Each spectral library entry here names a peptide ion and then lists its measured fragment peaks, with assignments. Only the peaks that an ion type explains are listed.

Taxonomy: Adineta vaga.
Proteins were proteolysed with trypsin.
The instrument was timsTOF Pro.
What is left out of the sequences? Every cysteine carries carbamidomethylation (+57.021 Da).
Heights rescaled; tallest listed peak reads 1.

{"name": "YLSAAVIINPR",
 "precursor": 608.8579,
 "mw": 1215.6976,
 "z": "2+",
 "peak_list": [[230.114, 0.04, "int. SAA"], [249.161, 0.24, "a2"], [255.144, 0.04, "y2-NH3"], [272.171, 0.04, "y2"], [277.154, 0.09, "b2"], [329.185, 0.05, "int. SAAV"], [343.199, 0.03, "int. LSAA"], [346.179, 0.08, "b3-H2O"], [364.190, 0.06, "b3"], [369.192, 0.05, "y3-NH3"], [386.215, 0.04, "y3"], [417.216, 0.08, "b4-H2O"], [499.302, 0.36, "y4"], [506.261, 0.04, "b5"], [612.383, 0.65, "y5"], [711.450, 0.72, "y6"], [718.411, 0.02, "b7"], [782.490, 0.53, "y7"], [853.526, 0.41, "y8"], [922.556, 0.03, "y9-H2O"], [940.558, 1.00, "y9"], [1035.647, 0.02, "y10-H2O"], [1053.646, 0.10, "y10"]]}
How sure: 0.99

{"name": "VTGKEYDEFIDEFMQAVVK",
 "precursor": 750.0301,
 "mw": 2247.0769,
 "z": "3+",
 "peak_list": [[368.227, 0.08, "b4-H2O"], [392.144, 0.08, "int. DEF"], [416.293, 0.07, "y4"], [515.285, 0.09, "b5"], [523.188, 0.09, "int. DEFM"], [535.249, 0.34, "b9(2+)"], [544.346, 0.43, "y5"], [591.788, 0.14, "b10(2+)"], [649.300, 0.28, "b11(2+)"], [675.387, 0.87, "y6"], [713.823, 0.21, "b12(2+)"], [714.327, 0.30, "b12(2+)+i"], [744.038, 0.07, "precursor-H2O(3+)"], [793.368, 0.07, "b7"], [822.454, 0.62, "y7"], [922.413, 0.72, "b8"], [951.490, 0.25, "y8"], [1051.482, 0.09, "b18(2+)"], [1066.522, 1.00, "y9"], [1069.484, 0.98, "b9"], [1179.617, 0.11, "y10"], [1297.593, 0.13, "b11"]]}
How sure: 0.99

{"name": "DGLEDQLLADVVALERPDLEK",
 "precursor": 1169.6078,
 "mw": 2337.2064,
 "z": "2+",
 "peak_list": [[389.242, 0.25, "y3"], [399.223, 0.12, "int. LADV"], [530.208, 0.28, "b5"], [601.321, 0.34, "y5"], [640.266, 0.16, "b6-H2O"], [658.265, 0.49, "b6"], [743.355, 0.21, "a7"], [753.347, 0.18, "b7-H2O"], [754.329, 0.37, "b7-NH3"], [757.418, 0.54, "y6"], [771.355, 0.79, "b7"], [840.993, 0.14, "y15(2+)"], [866.425, 0.13, "b8-H2O"], [884.438, 0.64, "b8"], [886.464, 0.60, "y7"], [905.010, 0.29, "y16(2+)"], [905.514, 0.52, "y16(2+)+i"], [999.551, 0.42, "y8"], [1070.502, 0.52, "b10"], [1070.582, 0.98, "y9"], [1112.100, 0.37, "y20(2+)"], [1112.597, 0.65, "y20(2+)+i"], [1161.100, 0.60, "precursor-NH3(2+)"], [1161.600, 1.00, "precursor-NH3(2+)+i"], [1268.640, 0.16, "b12"], [1268.718, 0.40, "y11"], [1383.754, 0.14, "y12"], [1454.790, 0.47, "y13"], [1567.864, 0.19, "y14"]]}
How sure: 0.99

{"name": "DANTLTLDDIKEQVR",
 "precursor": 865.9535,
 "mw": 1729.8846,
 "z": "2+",
 "peak_list": [[274.188, 0.06, "y2"], [384.152, 0.54, "b4-H2O"], [402.163, 0.81, "b4"], [402.250, 0.13, "y3"], [487.254, 0.23, "a5"], [497.237, 0.55, "b5-H2O"], [515.247, 0.26, "b5"], [531.291, 0.35, "y4"], [598.286, 0.53, "b6-H2O"], [599.273, 0.11, "b6-NH3"], [608.831, 0.39, "y10(2+)"], [616.296, 0.43, "b6"], [659.385, 0.67, "y5"], [665.370, 0.22, "y11(2+)"], [711.369, 0.22, "b7-H2O"], [712.361, 0.15, "b7-NH3"], [715.898, 0.46, "y12(2+)"], [729.375, 0.09, "b7"], [772.467, 0.57, "y6"], [772.920, 0.27, "y13(2+)"], [773.419, 0.45, "y13(2+)+i"], [799.434, 0.07, "y14-H2O(2+)"], [808.434, 0.33, "y14(2+)"], [844.401, 0.10, "b8"], [856.945, 0.55, "precursor-H2O(2+)"], [870.478, 0.09, "y7-NH3"], [887.495, 0.48, "y7"], [959.430, 0.12, "b9"], [1002.518, 1.00, "y8"], [1097.595, 0.06, "y9-H2O"], [1115.601, 0.66, "y9"], [1216.654, 0.99, "y10"], [1329.738, 0.13, "y11"]]}
How sure: 0.99